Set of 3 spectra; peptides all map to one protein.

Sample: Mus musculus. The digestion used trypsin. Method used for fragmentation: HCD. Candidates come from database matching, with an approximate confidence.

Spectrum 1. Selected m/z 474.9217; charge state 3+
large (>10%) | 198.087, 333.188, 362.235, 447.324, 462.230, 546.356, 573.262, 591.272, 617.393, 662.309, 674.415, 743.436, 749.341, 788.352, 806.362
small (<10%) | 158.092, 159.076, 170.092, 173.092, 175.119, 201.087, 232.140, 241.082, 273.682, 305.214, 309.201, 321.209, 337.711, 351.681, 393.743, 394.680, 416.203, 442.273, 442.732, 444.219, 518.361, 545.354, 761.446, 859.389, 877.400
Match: [TMTpro]-GLAAGSAEETGR
Estimated probability: 0.99
Annotation: 158.092 -> y1-NH3, 159.076 -> int. SA, 173.092 -> int. AE-CO, 175.119 -> y1, 201.087 -> int. AE, 232.140 -> y2, 305.214 -> intact tag, 333.188 -> y3, 362.235 -> b1, 394.680 -> y8-H2O^2, 444.219 -> y4-H2O, 447.324 -> a2, 462.230 -> y4, 518.361 -> a3, 546.356 -> b3, 573.262 -> y5-H2O, 591.272 -> y5, 617.393 -> b4, 662.309 -> y6, 674.415 -> b5, 743.436 -> b6-H2O, 749.341 -> y7, 761.446 -> b6, 788.352 -> y8-H2O, 806.362 -> y8, 859.389 -> y9-H2O, 877.400 -> y9

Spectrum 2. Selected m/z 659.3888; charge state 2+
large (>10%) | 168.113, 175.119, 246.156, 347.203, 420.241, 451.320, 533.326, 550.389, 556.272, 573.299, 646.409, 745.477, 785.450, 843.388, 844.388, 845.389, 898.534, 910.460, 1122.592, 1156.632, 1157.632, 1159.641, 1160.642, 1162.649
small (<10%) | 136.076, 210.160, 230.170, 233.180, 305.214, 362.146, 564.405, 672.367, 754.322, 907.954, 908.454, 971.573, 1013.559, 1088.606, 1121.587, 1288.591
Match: [TMTpro]-DILVPETAR
Estimated probability: 0.99
Annotation: 175.119 -> y1, 246.156 -> y2, 305.214 -> intact tag, 347.203 -> y3, 420.241 -> b1, 533.326 -> b2, 556.272 -> y5-NH3, 573.299 -> y5, 646.409 -> b3, 672.367 -> y6, 745.477 -> b4, 785.450 -> y7, 898.534 -> y8, 971.573 -> b6

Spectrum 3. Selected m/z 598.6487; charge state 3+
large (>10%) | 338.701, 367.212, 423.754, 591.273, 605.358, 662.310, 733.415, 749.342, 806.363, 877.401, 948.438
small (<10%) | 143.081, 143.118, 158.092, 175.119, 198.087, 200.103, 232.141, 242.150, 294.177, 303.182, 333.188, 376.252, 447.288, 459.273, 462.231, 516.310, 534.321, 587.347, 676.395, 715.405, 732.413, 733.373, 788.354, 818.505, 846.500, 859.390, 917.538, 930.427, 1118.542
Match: [TMTpro]-AASAAGLAAGSAEETGR
Estimated probability: 0.99
Annotation: 143.081 -> int. AA, 158.092 -> y1-NH3, 175.119 -> y1, 200.103 -> int. AAG, 232.141 -> y2, 242.150 -> int. AGL, 333.188 -> y3, 376.252 -> b1, 447.288 -> b2, 462.231 -> y4, 516.310 -> b3-H2O, 534.321 -> b3, 587.347 -> b4-H2O, 591.273 -> y5, 605.358 -> b4, 662.310 -> y6, 676.395 -> b5, 715.405 -> b6-H2O, 733.415 -> b6, 749.342 -> y7, 788.354 -> y8-H2O, 806.363 -> y8, 818.505 -> a7, 846.500 -> b7, 859.390 -> y9-H2O, 877.401 -> y9, 917.538 -> b8, 930.427 -> y10-H2O, 948.438 -> y10, 1118.542 -> y12

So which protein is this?
LanC-like protein 2 (Lancl2, Q9JJK2).

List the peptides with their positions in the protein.
AASAAGLAAGSAEETGR (33-49), GLAAGSAEETGR (38-49), DILVPETAR (430-438).

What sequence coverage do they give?
The sequence coverage is 26 of 450 residues, equal to 6%.